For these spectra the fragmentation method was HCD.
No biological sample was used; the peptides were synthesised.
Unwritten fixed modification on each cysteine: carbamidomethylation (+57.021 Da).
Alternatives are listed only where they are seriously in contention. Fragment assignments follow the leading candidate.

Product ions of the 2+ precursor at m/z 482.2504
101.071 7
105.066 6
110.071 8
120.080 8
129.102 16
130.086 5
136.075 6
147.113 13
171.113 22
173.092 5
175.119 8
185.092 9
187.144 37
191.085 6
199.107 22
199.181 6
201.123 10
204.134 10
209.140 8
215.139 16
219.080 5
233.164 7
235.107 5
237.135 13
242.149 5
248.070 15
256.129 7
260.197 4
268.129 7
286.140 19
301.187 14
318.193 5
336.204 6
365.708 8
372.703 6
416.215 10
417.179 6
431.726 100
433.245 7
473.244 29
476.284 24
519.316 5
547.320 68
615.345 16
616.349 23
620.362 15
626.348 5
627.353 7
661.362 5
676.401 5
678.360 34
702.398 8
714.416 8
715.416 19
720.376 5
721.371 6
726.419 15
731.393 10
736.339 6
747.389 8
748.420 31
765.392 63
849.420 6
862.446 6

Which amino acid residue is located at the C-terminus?
Arginine, written R.

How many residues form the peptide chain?
Residues: 9.

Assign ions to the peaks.
| m/z | ion |
|---|---|
| 175.119 | y(1) +R |
| 476.284 | y(4) +SLT |
| 547.320 | y(5) +A |
| 678.360 | y(6) +M |
| 765.392 | y(7) +S |
| 862.446 | y(8) +P |
| 431.726 | y(8)^2+ |
| 199.107 | b(2) +TP |
| 286.140 | b(3) +S |
| 417.179 | b(4) +M |
| 268.129 | b(3)-18 |
| 171.113 | a(2) |
| 473.244 | parent-18^2+ |
| 185.092 | int(PS) |
| 187.144 | int(LT-28) |
| 191.085 | int(SM-28) |
| 201.123 | int(SL) |
| 215.139 | int(LT) |
| 219.080 | int(SM) |

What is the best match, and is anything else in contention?
- TPSMASLTR: 99%

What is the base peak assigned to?
The m/z 431.726 peak is y(8)^2+, meaning the last 8 residues (PSMASLTR), charge 2+.

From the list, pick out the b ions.
b2, b3 and b4.

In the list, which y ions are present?
y1, y4, y5, y6, y7 and y8.

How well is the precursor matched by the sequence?
Taking 482.2500 as the calculated m/z, the error equals +0.8 ppm.